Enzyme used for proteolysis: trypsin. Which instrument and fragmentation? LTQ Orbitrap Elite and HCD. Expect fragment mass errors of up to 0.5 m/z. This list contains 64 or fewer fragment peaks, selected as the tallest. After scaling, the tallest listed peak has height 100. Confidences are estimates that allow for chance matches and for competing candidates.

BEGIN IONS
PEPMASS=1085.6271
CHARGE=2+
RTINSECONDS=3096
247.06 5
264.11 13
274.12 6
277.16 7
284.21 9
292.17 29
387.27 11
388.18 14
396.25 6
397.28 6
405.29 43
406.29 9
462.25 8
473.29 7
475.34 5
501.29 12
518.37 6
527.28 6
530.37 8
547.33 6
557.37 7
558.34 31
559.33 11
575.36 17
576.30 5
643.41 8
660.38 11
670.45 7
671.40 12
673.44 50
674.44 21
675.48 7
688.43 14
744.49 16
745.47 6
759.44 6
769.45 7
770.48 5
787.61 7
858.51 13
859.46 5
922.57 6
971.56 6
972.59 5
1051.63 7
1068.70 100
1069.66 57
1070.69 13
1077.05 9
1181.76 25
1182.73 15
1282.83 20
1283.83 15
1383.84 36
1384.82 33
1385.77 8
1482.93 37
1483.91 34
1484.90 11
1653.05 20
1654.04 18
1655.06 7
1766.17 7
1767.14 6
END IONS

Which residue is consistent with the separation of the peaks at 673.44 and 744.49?
The spacing of 71.05 matches alanine (A), whose residue mass is 71.04.

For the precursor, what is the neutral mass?
Multiplying (m/z − 1.00728) by 2 gives a neutral mass of 2169.240 Da.

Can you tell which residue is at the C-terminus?
Residue: lysine (K).

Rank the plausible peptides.
  QYLLGIVTTLPINAPTTNIK (confidence 99%)

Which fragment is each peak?
a2 = 264.11; b2-H2O = 274.12; b2 = 292.17; b3-H2O = 387.27; b3-NH3 = 388.18; b3 = 405.29; b3 isotope = 406.29; y4 = 475.34; b4-NH3 = 501.29; b4 = 518.37; a5 = 547.33; b5-H2O = 557.37; b5-NH3 = 558.34; b5 = 575.36; a6 = 660.38; b6-H2O = 670.45; b6-NH3 = 671.40; y6 = 673.44; y6 isotope = 674.44; b6 = 688.43; y7 = 744.49; y7 isotope = 745.47; a7 = 759.44; b7-H2O = 769.45; b7 = 787.61; y8 = 858.51; y8 isotope = 859.46; y10-NH3 = 1051.63; y10 = 1068.70; y10 isotope = 1069.66; y11 = 1181.76; y12 = 1282.83; y12 isotope = 1283.83; y13 = 1383.84; y13 isotope = 1384.82; y14 = 1482.93; y14 isotope = 1483.91; y16 = 1653.05; y16 isotope = 1654.04; y17 = 1766.17; y17 isotope = 1767.14

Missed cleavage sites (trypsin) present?
Count: 0.

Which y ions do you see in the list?
y4, y6, y7, y8, y10, y11, y12, y13, y14, y16 and y17.

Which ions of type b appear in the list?
b2, b3, b4, b5, b6 and b7.

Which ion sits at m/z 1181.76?
It is y11 at m/z 1181.76: the last 11 residues (LPINAPTTNIK), charge 1+.